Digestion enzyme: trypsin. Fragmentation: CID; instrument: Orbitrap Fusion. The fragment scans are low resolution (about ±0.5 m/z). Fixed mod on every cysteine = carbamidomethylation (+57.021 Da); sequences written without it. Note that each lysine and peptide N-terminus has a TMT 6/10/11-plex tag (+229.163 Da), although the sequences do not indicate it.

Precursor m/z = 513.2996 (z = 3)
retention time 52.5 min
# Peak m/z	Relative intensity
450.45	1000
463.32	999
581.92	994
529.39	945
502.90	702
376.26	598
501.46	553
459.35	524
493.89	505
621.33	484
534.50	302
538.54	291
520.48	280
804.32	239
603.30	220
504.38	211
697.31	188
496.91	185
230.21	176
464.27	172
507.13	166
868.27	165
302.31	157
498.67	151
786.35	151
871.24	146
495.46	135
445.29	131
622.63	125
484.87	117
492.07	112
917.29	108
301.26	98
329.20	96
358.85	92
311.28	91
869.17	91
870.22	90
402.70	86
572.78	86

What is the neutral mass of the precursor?
1536.877 Da, calculated as (m/z − 1.00728) × 3.

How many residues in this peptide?
Its length is 11 residues.

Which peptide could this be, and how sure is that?
TISDGTISASK (firm)

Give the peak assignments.
450.45 [b7-H2O 2+], 463.32 [y2], 581.92 [b10 2+], 529.39 [b9-H2O 2+], 502.90 [b8 2+], 376.26 [y1], 459.35 [b7 2+], 493.89 [b8-H2O 2+], 621.33 [y4], 534.50 [y3], 538.54 [b9 2+], 804.32 [b6], 504.38 [y8 2+], 464.27 [y2 13C], 495.46 [y8-H2O 2+], 445.29 [y2-H2O], 358.85 [y5-H2O 2+], 311.28 [y4 2+], 402.70 [b6 2+], 572.78 [b10-H2O 2+]

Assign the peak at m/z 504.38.
The m/z 504.38 peak is y8 2+, meaning the last 8 residues (DGTISASK), charge 2+.

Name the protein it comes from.
Formin-binding protein 1-like (FNBP1L, Q5T0N5), residues 293 to 303.